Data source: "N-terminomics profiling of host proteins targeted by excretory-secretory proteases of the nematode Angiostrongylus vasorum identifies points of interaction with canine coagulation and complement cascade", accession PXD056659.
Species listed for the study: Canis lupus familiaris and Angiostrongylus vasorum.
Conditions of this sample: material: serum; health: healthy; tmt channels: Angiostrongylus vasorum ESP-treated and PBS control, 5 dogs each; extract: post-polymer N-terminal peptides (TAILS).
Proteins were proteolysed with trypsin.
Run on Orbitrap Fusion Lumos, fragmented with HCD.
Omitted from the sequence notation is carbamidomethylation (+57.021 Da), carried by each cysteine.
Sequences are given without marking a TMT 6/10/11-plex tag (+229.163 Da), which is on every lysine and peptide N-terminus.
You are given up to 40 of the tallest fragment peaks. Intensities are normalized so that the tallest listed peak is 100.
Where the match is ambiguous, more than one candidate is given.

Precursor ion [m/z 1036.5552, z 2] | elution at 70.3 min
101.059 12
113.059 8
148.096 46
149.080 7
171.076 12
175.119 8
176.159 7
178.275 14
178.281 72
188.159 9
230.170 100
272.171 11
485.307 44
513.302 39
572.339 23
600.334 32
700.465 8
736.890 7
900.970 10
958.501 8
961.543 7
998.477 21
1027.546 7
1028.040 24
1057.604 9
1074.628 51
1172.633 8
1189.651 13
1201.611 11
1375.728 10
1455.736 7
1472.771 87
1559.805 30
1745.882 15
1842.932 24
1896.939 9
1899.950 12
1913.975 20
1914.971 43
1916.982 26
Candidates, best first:
1) PWSPGEDICTAKPR, 0.99
Mods: only the fixed ones; Molecular formula: C86[13C]8H148N22[15N]2O26S; Precursor mass error: +1.5 ppm; Share of listed intensity explained: 63%; Bond coverage: 10 of 13; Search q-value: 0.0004; Precursor neutral mass: 2071.096 Da; Order not shown by the fragments: G5-E6, C9-T10, A11-K12
Explained peaks:
101.059 12 unknown
113.059 8 unknown
148.096 46 unknown
149.080 7 unknown
171.076 12 unknown
175.119 8 y1
176.159 7 unknown
178.275 14 unknown
178.281 72 unknown
188.159 9 unknown
230.170 100 cleaved tag
272.171 11 y2
485.307 44 a2
513.302 39 b2
572.339 23 a3
600.334 32 b3
700.465 8 y4
736.890 7 y11^2
900.970 10 b12^2
958.501 8 unknown
961.543 7 y6
998.477 21 b7
1027.546 7 prec-18^2
1028.040 24 prec-17^2
1057.604 9 y7-17
1074.628 51 y7
1172.633 8 y8-17
1189.651 13 y8
1201.611 11 unknown
1375.728 10 y10
1455.736 7 y11-17
1472.771 87 y11
1559.805 30 y12
1745.882 15 y13
1842.932 24 unknown
1896.939 9 unknown
1899.950 12 unknown
1913.975 20 unknown
1914.971 43 unknown
1916.982 26 unknown